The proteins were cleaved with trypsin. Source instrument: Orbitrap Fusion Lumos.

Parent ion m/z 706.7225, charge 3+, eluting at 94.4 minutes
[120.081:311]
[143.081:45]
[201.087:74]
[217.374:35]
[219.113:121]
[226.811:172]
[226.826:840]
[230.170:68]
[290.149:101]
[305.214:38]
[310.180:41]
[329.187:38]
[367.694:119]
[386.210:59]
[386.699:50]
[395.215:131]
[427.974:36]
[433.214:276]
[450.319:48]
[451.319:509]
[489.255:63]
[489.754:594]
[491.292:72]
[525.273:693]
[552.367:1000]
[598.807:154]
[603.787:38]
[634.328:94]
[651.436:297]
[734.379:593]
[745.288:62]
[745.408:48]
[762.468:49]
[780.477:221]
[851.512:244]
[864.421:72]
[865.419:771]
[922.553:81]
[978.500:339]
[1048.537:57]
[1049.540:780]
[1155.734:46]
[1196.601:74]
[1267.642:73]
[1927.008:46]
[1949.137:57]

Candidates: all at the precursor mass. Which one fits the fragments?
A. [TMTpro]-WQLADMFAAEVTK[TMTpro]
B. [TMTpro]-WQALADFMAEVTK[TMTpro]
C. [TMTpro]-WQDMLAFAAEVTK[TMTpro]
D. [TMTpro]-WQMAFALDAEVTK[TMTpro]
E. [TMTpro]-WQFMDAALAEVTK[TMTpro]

The answer is C.

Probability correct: 99%
Identified fragments:
120.081,F immonium
143.081,int. AA
201.087,int. AE
219.113,int. AF
290.149,int. AFA
305.214,cleaved tag
451.319,y1
491.292,b1
552.367,y2
651.436,y3
734.379,b3
762.468,y4-H2O
780.477,y4
851.512,y5
865.419,b4
922.553,y6
978.500,b5
1049.540,b6
1196.601,b7
1267.642,b8